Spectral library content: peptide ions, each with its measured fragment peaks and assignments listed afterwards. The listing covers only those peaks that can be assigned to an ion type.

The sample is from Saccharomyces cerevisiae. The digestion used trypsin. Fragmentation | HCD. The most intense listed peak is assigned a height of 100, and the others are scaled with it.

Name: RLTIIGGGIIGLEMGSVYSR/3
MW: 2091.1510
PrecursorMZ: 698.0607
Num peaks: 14
102.055 21 immonium E
104.053 23 immonium M
136.077 35 immonium Y
175.119 43 y1
425.220 26 y3
611.322 34 y5
668.340 100 y6
768.475 84 b8
799.383 73 y7
853.566 39 a9
881.553 89 b9
928.429 75 y8
1051.671 72 b11
1098.524 68 y10
Probability: 99%

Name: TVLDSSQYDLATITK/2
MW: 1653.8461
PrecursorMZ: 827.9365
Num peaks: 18
101.071 57 immonium Q
129.103 55 y1-H2O
130.087 20 y1-NH3
136.076 10 immonium Y
147.114 32 y1
173.129 100 a2
201.124 63 b2
248.161 12 y2
462.292 14 y4
533.328 9 y5
646.415 9 y6
714.334 10 b7-NH3
761.435 24 y7
924.502 20 y8
1139.603 11 y10
1226.629 10 y11
1341.652 16 y12
1454.745 14 y13
Probability: 99%

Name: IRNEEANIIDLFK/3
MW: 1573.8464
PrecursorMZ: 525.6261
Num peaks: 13
102.056 24 immonium E
120.081 100 immonium F
129.103 34 y1-H2O
130.087 18 y1-NH3
147.114 24 y1
229.120 16 int. ID
294.183 32 y2
407.271 17 y3
522.295 56 y4
635.379 49 y5
642.327 48 b5
713.367 25 b6
827.408 56 b7
Probability: 99%